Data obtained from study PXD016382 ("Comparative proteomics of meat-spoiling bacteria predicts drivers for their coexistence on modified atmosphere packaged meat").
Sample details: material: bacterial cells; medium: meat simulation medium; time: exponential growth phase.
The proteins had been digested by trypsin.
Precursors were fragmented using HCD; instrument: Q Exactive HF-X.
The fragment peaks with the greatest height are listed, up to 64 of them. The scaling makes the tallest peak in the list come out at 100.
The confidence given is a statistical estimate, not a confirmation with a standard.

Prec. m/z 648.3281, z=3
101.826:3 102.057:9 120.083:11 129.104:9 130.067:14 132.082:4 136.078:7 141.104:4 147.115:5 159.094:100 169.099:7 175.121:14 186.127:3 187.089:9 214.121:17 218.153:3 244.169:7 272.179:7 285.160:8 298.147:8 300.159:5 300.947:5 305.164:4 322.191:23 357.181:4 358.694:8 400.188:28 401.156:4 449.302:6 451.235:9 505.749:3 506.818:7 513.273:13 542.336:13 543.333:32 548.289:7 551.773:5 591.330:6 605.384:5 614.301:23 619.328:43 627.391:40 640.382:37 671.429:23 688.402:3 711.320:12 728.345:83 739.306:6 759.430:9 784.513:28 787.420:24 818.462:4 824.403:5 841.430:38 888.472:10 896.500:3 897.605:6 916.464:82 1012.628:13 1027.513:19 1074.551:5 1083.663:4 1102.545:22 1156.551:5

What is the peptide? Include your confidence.
DRLYAPAEWLNYEFR
Conf.: very high, 99%

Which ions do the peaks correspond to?
immonium E: 102.057
immonium F: 120.083
immonium Y: 136.078
int. AP-CO: 141.104
immonium W: 159.094
int. AP: 169.099
y1: 175.121
y2-NH3: 305.164
y2: 322.191
b6^2: 358.694
y3: 451.235
y7-NH3^2: 505.749
b4: 548.289
b9^2: 551.773
a5: 591.330
y4: 614.301
b5: 619.328
y5-NH3: 711.320
y5: 728.345
a7: 759.430
b7: 787.420
y6-NH3: 824.403
y6: 841.430
a8: 888.472
b8: 916.464
y7: 1027.513
a9: 1074.551
b9: 1102.545
y8: 1156.551

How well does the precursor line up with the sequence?
The deviation from the calculated m/z of 648.3197 is +12.9 ppm.

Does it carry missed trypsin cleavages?
Number missed: 1, directly after R2.